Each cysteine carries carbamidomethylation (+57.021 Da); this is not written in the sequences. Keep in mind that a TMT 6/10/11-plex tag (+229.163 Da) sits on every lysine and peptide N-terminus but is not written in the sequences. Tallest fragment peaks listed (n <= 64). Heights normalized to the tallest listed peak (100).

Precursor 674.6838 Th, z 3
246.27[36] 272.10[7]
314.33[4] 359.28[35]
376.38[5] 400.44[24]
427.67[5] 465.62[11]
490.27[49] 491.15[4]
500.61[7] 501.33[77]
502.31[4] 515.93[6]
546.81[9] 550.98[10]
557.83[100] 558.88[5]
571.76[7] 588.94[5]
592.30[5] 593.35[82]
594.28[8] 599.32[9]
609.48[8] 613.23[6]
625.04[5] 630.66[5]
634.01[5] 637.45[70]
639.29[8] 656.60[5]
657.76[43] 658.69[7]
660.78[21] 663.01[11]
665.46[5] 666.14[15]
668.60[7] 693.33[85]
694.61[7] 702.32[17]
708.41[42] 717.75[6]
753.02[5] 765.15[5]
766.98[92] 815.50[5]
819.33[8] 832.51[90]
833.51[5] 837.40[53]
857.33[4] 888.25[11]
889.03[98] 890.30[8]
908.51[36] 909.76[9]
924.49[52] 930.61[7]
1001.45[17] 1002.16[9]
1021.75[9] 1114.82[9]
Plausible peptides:
1. AAAGSDPMALAEAFMLAR - near certain, 99%
Elemental formula: C85[13C]4H145N22[15N]O26S2; Precursor error: +0.9 ppm; Measured neutral mass: 2021.030 Da; Specificity: one end was not made by the enzyme; Residues whose order the peaks leave open: A1-D6
Assignments:
246.27[36] [y2] 272.10[7] [unknown]
314.33[4] [unknown] 359.28[35] [y3]
376.38[5] [unknown] 400.44[24] [b7++]
427.67[5] [unknown] 465.62[11] [unknown]
490.27[49] [y4] 491.15[4] [y4 iso1]
500.61[7] [unknown] 501.33[77] [b9++]
502.31[4] [unknown] 515.93[6] [unknown]
546.81[9] [y10++] 550.98[10] [unknown]
557.83[100] [b10++] 558.88[5] [unknown]
571.76[7] [unknown] 588.94[5] [unknown]
592.30[5] [unknown] 593.35[82] [b11++]
594.28[8] [unknown] 599.32[9] [unknown]
609.48[8] [unknown] 613.23[6] [unknown]
625.04[5] [unknown] 630.66[5] [unknown]
634.01[5] [unknown] 637.45[70] [y5]
639.29[8] [unknown] 656.60[5] [unknown]
657.76[43] [b12++] 658.69[7] [unknown]
660.78[21] [y12++] 663.01[11] [unknown]
665.46[5] [unknown] 666.14[15] [unknown]
668.60[7] [unknown] 693.33[85] [b13++]
694.61[7] [unknown] 702.32[17] [b6]
708.41[42] [y6] 717.75[6] [unknown]
753.02[5] [unknown] 765.15[5] [unknown]
766.98[92] [b14++] 815.50[5] [unknown]
819.33[8] [unknown] 832.51[90] [b15++]
833.51[5] [unknown] 837.40[53] [y7]
857.33[4] [unknown] 888.25[11] [unknown]
889.03[98] [b16++] 890.30[8] [unknown]
908.51[36] [y8] 909.76[9] [unknown]
924.49[52] [b17++] 930.61[7] [b8]
1001.45[17] [b9] 1002.16[9] [unknown]
1021.75[9] [unknown] 1114.82[9] [unknown]

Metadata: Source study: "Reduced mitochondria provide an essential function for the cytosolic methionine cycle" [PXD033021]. The biological material was derived from Paratrimastix pyriformis. Sample conditions: material: cells; tmt channels: differential centrifugation subcellular fractions (LOPIT). The peptides result from digestion with trypsin. MS2 spectra: CID, acquired on Orbitrap Fusion. The fragment scans are low resolution (about ±0.5 m/z).